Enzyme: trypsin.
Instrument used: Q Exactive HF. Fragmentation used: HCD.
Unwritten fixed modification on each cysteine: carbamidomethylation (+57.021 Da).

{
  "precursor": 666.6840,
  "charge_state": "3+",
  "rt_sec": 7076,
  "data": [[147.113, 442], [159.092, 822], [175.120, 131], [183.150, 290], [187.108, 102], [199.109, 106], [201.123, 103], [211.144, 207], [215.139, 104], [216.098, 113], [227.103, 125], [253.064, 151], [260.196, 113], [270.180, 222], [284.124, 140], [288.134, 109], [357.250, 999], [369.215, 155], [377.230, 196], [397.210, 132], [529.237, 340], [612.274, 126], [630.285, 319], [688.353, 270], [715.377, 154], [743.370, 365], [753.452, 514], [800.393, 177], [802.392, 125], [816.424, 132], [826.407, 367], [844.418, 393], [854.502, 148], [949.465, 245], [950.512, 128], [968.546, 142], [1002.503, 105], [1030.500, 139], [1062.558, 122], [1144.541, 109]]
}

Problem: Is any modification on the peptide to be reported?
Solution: Modifications to report: none.

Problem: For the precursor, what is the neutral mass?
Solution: A neutral mass of 1997.030 Da follows from (m/z − 1.00728) × 3.

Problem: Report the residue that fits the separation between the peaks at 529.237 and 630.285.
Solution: A residue mass of 101.048, that of threonine (T), matches the observed gap of 101.048.

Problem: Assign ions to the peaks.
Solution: 147.113 y1 +K | 260.196 y2 +I | 357.250 y3 +P | 753.452 y7 | 377.230 y7²⁺ | 854.502 y8 +T | 968.546 y9 +N | 529.237 b5 | 630.285 b6 +T | 743.370 b7 +L | 844.418 b8 +T | 1030.500 b9 +W | 1144.541 b10 +N | 612.274 b6-H2O | 826.407 b8-H2O | 715.377 a7 | 816.424 a8 | 1002.503 a9 | 183.150 int(IP-CO) | 199.109 int(TP) | 211.144 int(IP) | 215.139 int(TL) | 216.098 int(NT) | 227.103 int(PE) | 284.124 int(PEG) | 288.134 int(TW) | 397.210 int(PEGI) | 159.092 imm W

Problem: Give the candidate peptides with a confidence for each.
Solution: GREADTLTWNTPEGIPIK
Confidence in the match: confident, 99%

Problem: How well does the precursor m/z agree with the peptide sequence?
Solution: The error is +4.2 ppm, given a calculated m/z of 666.6812.